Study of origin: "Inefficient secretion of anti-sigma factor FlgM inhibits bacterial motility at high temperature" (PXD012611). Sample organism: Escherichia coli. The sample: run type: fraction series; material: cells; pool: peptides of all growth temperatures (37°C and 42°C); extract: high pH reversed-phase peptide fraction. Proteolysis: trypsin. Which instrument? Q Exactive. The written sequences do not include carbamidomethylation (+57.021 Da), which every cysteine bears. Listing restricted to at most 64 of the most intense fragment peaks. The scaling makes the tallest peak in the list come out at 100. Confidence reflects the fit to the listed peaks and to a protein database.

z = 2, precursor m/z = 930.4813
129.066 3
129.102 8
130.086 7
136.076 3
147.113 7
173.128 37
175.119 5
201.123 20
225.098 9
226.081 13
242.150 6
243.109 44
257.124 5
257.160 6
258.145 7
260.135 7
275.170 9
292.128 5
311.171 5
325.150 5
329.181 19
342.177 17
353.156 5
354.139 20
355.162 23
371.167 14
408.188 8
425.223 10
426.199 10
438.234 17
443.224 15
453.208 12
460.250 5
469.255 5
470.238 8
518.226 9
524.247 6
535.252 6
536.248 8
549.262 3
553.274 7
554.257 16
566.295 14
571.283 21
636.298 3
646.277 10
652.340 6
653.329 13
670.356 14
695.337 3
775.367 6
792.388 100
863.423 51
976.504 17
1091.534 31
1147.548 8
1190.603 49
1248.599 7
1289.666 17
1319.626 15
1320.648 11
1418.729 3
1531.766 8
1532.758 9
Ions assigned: {"147.113": "y1 +K", "275.170": "y2 +Q", "438.234": "y3 +Y", "566.295": "y4 +Q", "695.337": "y5 +E", "792.388": "y6 +P", "863.423": "y7 +A", "976.504": "y8 +I", "1091.534": "y9 +D", "1190.603": "y10 +V", "1289.666": "y11 +V", "1531.766": "y13 +NQ", "201.123": "b2 +SL", "329.181": "b3 +Q", "443.224": "b4 +N", "571.283": "b5 +Q", "670.356": "b6 +V", "129.102": "y1-H2O", "130.086": "y1-NH3", "257.160": "y2-H2O", "258.145": "y2-NH3", "549.262": "y4-NH3", "775.367": "y6-NH3", "311.171": "b3-H2O", "426.199": "b4-NH3", "553.274": "b5-H2O", "554.257": "b5-NH3", "652.340": "b6-H2O", "653.329": "b6-NH3", "173.128": "a2", "242.150": "internal LQ", "243.109": "internal QN", "292.128": "internal QY", "342.177": "internal NQV", "355.162": "internal PEQ", "371.167": "internal QNQ", "470.238": "internal QNQV", "518.226": "internal PEQY", "136.076": "immonium Y", "1532.758": "y13 isotope"}
Likeliest peptide: SLQNQVVDIAPEQYQK
Chance of being right: 0.99
Modified residues: none | Calculated monoisotopic mass: 1858.9425 Da | Mass error: +3.0 ppm | Bonds covered: 14 of 15 | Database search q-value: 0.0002 | Protein's organism: Escherichia coli | Precursor neutral mass: 1858.948 Da